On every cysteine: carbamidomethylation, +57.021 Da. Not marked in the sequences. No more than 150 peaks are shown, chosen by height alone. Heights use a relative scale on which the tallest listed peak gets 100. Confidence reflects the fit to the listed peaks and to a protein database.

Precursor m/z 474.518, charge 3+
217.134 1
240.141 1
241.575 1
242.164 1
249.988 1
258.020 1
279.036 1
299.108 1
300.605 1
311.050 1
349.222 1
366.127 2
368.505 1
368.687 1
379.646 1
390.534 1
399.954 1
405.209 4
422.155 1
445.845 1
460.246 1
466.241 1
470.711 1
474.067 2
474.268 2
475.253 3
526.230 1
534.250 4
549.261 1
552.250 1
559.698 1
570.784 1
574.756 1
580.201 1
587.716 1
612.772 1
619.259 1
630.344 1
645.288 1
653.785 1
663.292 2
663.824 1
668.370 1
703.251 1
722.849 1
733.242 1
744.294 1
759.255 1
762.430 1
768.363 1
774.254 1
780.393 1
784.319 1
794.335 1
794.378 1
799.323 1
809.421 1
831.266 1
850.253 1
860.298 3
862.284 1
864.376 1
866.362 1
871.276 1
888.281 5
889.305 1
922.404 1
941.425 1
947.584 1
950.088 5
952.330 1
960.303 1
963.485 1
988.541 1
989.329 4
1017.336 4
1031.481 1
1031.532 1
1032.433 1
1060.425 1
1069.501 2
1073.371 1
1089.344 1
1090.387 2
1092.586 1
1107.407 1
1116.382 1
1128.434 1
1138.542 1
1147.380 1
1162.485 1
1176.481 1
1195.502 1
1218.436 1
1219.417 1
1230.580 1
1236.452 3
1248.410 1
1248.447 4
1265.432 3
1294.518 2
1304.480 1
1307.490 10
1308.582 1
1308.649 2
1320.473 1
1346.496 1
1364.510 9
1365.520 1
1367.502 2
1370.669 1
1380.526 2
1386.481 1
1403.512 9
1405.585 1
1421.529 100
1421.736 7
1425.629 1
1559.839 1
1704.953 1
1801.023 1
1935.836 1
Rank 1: GGAEQFMEETER + a potassium ion in place of a proton (+37.956 Da) (site open)
Posterior probability: 90%
Fragment ions: 405.209: y3; 534.250: y4; 663.292: y5; 794.335: y6; 1236.452: y9; 1307.490: y10; 1364.510: y11; 759.255: b7; 888.281: b8; 1017.336: b9; 645.288: y5-H2O; 526.230: y8-H2O^2+; 1218.436: y9-H2O; 1219.417: y9-NH3; 1346.496: y11-H2O; 871.276: b8-NH3; 860.298: a8; 1421.529: precursor; 1365.520: y11 13C

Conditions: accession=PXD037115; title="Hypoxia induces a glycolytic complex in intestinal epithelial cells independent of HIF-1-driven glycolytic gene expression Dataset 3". The sample material stems from Homo sapiens. Sample conditions: strain: Caco-2; material: cells. Proteins were subjected to digestion with trypsin. Instrument for these spectra: Q Exactive. Fragment peaks have been charge-reduced to 1+ wherever their charge could be determined.